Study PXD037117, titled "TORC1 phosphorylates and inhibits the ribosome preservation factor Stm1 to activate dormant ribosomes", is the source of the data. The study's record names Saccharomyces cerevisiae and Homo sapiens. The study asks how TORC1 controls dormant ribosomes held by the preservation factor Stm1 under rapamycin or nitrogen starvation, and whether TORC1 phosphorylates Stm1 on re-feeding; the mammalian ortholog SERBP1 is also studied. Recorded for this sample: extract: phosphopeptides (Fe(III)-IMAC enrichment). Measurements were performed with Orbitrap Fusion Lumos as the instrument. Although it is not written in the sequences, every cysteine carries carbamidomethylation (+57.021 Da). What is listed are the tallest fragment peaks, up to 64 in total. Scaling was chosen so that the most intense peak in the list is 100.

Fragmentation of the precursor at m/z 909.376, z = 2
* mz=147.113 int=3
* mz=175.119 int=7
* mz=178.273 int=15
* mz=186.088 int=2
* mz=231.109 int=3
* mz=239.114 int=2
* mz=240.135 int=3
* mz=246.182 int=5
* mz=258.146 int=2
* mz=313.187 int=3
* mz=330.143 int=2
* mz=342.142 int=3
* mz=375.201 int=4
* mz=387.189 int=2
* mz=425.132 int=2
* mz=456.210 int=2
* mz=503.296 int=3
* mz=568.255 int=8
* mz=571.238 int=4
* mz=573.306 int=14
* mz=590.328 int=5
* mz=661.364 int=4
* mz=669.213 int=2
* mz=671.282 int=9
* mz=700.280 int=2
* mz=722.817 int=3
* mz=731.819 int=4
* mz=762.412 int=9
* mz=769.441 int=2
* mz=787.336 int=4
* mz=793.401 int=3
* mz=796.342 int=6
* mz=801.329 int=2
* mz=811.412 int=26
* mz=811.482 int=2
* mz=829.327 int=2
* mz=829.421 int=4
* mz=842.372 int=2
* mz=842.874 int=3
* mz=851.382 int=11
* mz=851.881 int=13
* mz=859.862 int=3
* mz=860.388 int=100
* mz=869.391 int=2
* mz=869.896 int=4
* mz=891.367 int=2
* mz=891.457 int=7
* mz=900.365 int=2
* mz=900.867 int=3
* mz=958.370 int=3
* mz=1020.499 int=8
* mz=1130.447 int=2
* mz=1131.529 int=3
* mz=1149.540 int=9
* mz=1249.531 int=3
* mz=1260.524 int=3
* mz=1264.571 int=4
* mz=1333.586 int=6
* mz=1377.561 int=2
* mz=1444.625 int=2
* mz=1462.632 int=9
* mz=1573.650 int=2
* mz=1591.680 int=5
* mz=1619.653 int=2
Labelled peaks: {"y(1)": 175.119, "b(2)-H2O": 240.135, "b(2)": 258.146, "y(3)": 375.201, "b(3)": 387.189, "b(4)-H3PO4": 456.210, "y(4)": 503.296, "b(5)-H3PO4": 571.238, "y(5)-NH3": 573.306, "y(5)": 590.328, "y(6)": 661.364, "b(5)": 669.213, "b(6)-H3PO4": 700.280, "y(13)-H3PO4++": 731.819, "y(7)": 762.412, "y(14)-H3PO4++": 796.342, "b(7)-H3PO4": 829.327, "parent-H3PO4++": 860.388, "y(8)": 891.457, "parent-H2O++": 900.365, "parent-NH3++": 900.867, "b(8)-H3PO4": 958.370, "y(9)": 1020.499, "b(10)-H3PO4": 1130.447, "y(10)-H2O": 1131.529, "y(10)": 1149.540, "y(11)": 1264.571, "y(12)-H3PO4": 1333.586, "y(13)-H3PO4": 1462.632, "y(14)-H3PO4": 1591.680}
Candidate: KEES[+79.9663]DEEETASKAER
Estimated confidence: 99%
Other candidates: none
Modifications: phosphorylation on S4 | Order not fixed by the main ion series: K1-E2, A13-E14